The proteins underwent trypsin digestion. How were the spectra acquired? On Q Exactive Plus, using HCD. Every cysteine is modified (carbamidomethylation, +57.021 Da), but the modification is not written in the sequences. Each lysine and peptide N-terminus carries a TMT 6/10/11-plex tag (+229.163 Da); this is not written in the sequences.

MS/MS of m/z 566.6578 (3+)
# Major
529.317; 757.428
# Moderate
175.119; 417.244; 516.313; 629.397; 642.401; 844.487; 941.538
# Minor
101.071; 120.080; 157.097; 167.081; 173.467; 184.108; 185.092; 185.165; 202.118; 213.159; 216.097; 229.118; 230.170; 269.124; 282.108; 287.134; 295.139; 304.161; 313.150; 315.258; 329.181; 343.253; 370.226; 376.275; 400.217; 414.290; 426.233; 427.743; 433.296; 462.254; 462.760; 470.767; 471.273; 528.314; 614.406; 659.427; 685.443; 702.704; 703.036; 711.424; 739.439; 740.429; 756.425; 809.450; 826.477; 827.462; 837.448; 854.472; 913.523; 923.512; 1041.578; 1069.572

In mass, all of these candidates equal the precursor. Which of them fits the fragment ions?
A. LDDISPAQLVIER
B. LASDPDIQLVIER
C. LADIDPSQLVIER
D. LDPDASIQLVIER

LADIDPSQLVIER, candidate C. The counts of b and y ions that match are 7 for A, 8 for B, 15 for C and 7 for D.

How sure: 0.99
Interpreted peaks: 175.119 y1+; 304.161 y2+; 417.244 y3+; 516.313 y4+; 629.397 y5+; 844.487 y7+; 941.538 y8+; 471.273 y8++; 343.253 b1+; 414.290 b2+; 529.317 b3+; 642.401 b4+; 757.428 b5+; 854.472 b6+; 1069.572 b8+; 287.134 y2-NH3+; 400.217 y3-NH3+; 739.439 y6-H2O+; 740.429 y6-NH3+; 370.226 y6-H2O++; 826.477 y7-H2O+; 827.462 y7-NH3+; 462.760 y8-NH3++; 315.258 a1+; 614.406 a4+; 1041.578 a8+; 157.097 internal PS-CO; 167.081 internal PS-H2O; 185.092 internal PS; 185.165 internal LV-CO; 213.159 internal LV; 216.097 internal SQ; 229.118 internal DI; 295.139 internal PSQ-H2O; 313.150 internal PSQ; 329.181 internal SQL; 426.233 internal PSQL; 101.071 imm Q; 230.170 tag ion